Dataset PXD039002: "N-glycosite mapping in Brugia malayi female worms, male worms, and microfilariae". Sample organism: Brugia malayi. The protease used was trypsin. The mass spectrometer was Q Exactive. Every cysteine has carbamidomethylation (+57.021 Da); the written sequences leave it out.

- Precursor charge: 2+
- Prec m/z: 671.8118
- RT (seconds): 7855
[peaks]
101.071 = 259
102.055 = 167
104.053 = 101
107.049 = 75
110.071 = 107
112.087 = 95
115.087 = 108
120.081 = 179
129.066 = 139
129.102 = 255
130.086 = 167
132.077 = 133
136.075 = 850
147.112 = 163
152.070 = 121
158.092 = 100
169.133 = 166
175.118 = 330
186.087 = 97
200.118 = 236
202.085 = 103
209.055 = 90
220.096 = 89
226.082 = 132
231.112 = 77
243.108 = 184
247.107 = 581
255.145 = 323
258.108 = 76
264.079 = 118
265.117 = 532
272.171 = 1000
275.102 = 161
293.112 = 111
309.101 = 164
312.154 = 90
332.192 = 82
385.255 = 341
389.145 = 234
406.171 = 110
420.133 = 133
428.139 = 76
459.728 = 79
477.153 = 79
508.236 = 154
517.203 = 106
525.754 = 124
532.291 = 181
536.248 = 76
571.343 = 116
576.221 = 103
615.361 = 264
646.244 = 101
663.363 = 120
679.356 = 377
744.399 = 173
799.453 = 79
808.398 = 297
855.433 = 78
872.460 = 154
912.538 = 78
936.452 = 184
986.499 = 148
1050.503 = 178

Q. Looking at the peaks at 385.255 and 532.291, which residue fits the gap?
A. gap=147.036; residue=methionine (M) with oxidation; residue mass=147.035

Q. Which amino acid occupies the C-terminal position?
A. Arginine, symbol R.

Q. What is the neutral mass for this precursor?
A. A neutral mass of 1341.609 Da follows from (m/z − 1.00728) × 2.

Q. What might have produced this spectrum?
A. EYNQEFM[+15.9949]LPR
Match confidence: confident

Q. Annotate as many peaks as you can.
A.
175.118  y1
272.171  y2
385.255  y3
532.291  y4
679.356  y5
808.398  y6
936.452  y7
1050.503  y8
525.754  y8(2+)
293.112  b2
158.092  y1-NH3
255.145  y2-NH3
615.361  y5-CH4SO
744.399  y6-CH4SO
872.460  y7-CH4SO
459.728  y7-H2O(2+)
986.499  y8-CH4SO
275.102  b2-H2O
389.145  b3-H2O
517.203  b4-H2O
646.244  b5-H2O
102.055  a1
265.117  a2
243.108  int(NQ)
258.108  int(QE)
406.171  int(YNQ)
101.071  immonium Q
104.053  immonium M
112.087  immonium R-NH3
120.081  immonium F
136.075  immonium Y

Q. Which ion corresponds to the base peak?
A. The peak at m/z 272.171 is the ion y2, which here means the last 2 residues (PR), charge 1+.

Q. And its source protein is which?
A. p27 (Q17173), residues 170 to 179; it is shared, with other genes numbering 1.

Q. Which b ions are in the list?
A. b2.